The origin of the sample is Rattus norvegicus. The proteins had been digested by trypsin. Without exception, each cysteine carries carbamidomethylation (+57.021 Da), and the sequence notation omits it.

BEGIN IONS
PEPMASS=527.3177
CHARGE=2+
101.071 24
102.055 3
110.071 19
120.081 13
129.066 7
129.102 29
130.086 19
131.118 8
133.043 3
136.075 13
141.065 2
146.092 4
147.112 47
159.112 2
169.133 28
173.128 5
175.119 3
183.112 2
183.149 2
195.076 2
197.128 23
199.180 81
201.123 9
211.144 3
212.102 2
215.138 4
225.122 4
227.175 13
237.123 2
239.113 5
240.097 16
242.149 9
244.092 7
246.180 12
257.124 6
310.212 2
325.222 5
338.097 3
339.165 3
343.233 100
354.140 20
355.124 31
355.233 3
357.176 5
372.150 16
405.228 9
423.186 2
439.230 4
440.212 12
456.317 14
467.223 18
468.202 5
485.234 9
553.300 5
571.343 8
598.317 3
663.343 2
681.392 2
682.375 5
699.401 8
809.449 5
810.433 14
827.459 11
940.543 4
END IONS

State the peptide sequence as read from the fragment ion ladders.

The 2+ precursor at m/z 527.3177 corresponds to a neutral mass of 1052.621 Da.

y fragments, read from the C-terminus, starting with one water and one proton (19.018):
y1 147.112: +128.094 = K
y2 246.180: +99.068 = V
y3 343.233: +97.053 = P
y4 456.317: +113.084 = L/I
y5 571.343: +115.026 = D
y6 699.401: +128.058 = Q
y7 827.459: +128.058 = Q
y8 940.543: +113.084 = L/I
From the final y ion to the whole peptide (MH+): 113.09 = L/I

In the b series, reading runs from the N-terminus and begins at a proton (1.007):
b2 227.175: +226.168 = maybe L/I + L/I
b3 355.233: +128.058 = Q
b5 598.317: +243.084 = possibly D + Q, or E + N, or G + W

The matching sequence is IIQQDIPVK, which has a calculated mass of 1052.623 Da. The mass differences alone cannot distinguish L from I.

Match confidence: high, 99%
Annotation: 147.112 is y1 | 246.180 is y2 | 343.233 is y3 | 456.317 is y4 | 571.343 is y5 | 699.401 is y6 | 827.459 is y7 | 940.543 is y8 | 227.175 is b2 | 355.233 is b3 | 598.317 is b5 | 129.102 is y1-H2O | 130.086 is y1-NH3 | 325.222 is y3-H2O | 681.392 is y6-H2O | 682.375 is y6-NH3 | 809.449 is y7-H2O | 810.433 is y7-NH3 | 405.228 is y7-H2O++ | 199.180 is a2 | 169.133 is int(PV-CO) | 183.149 is int(IP-CO) | 197.128 is int(PV) | 211.144 is int(IP) | 242.149 is int(IQ) | 244.092 is int(QD) | 257.124 is int(QQ) | 310.212 is int(IPV) | 357.176 is int(QDI) | 372.150 is int(QQD) | 485.234 is int(IQQD) | 101.071 is immonium Q